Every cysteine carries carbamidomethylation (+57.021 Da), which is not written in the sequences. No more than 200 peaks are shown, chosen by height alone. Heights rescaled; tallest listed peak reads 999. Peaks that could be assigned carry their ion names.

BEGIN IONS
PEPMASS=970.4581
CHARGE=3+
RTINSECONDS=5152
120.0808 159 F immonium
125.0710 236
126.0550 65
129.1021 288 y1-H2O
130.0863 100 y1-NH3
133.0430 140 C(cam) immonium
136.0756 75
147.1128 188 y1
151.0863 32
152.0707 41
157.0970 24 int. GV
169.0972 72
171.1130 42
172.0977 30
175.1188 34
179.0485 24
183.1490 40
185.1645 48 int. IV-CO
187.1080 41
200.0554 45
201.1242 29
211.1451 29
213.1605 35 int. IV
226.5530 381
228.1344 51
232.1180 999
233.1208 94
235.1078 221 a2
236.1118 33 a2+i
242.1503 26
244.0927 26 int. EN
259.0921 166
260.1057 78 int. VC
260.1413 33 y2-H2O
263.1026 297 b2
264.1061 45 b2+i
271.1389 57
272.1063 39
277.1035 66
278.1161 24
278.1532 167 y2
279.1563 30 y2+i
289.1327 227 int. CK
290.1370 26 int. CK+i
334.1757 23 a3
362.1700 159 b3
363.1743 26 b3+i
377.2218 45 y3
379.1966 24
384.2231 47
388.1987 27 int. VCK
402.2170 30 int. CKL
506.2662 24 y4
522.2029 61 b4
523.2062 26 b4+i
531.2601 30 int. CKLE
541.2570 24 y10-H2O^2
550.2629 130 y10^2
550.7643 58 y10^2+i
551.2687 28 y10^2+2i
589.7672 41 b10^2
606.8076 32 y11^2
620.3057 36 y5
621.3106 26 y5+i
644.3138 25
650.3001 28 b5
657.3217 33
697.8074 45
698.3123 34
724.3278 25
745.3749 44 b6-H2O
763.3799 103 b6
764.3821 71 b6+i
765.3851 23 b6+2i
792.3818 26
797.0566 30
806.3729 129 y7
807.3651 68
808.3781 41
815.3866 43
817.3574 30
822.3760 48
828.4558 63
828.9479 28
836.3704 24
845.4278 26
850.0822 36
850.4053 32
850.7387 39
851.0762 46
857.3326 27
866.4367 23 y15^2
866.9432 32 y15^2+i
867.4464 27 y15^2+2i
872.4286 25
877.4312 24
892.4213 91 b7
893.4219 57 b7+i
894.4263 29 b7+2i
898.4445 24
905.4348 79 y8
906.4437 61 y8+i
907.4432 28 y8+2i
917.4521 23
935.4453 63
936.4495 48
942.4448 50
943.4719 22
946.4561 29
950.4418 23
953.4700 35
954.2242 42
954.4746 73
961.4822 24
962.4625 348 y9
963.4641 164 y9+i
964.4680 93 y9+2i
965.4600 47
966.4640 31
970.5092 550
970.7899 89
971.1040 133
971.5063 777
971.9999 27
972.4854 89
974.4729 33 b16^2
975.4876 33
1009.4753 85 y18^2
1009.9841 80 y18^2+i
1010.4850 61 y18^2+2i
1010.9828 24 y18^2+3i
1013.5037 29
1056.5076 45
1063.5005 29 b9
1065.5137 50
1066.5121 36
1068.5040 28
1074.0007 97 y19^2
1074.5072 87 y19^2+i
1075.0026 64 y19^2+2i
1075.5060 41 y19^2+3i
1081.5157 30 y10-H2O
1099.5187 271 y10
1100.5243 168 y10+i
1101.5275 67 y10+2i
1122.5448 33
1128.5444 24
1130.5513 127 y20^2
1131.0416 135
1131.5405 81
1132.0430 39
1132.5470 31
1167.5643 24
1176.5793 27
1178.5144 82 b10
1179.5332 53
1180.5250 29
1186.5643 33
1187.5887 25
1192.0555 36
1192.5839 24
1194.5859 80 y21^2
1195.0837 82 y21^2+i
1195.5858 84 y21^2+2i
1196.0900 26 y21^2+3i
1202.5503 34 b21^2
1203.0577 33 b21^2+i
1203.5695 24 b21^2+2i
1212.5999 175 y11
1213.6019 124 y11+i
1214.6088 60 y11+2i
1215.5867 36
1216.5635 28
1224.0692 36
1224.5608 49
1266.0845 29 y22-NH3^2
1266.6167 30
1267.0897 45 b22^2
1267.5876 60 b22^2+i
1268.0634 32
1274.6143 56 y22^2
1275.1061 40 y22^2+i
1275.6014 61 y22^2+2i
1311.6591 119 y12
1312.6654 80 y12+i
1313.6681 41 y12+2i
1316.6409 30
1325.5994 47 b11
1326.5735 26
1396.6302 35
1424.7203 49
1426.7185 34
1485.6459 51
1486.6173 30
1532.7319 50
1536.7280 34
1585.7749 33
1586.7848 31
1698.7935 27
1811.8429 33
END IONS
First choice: DFVCKLEGNDFCIVLHGVGENEVMK (confident, 99%)
Intensity explained: 49%; Cleavages seen: 20 of 24; Protein: GGDEF domain-containing protein (Ferpe_0755, H9UBI0); Position in protein: 76-100; Species: Fervidobacterium pennivorans

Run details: The sample was prepared from Fervidobacterium pennivorans DSM 9078. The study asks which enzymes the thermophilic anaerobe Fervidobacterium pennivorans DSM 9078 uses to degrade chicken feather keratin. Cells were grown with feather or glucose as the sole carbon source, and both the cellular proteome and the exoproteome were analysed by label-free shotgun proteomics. Proteins were extracted by bead-beating, briefly run into SDS-PAGE as a single band, alkylated and digested with trypsin. Peptides were analysed on an Orbitrap Exploris 480 in data-dependent mode and quantified by spectral counting. Sample conditions: strain: DSM 9078; genome: CP003260. Proteolysis was carried out with trypsin. The instrument in this experiment was Orbitrap Exploris 480.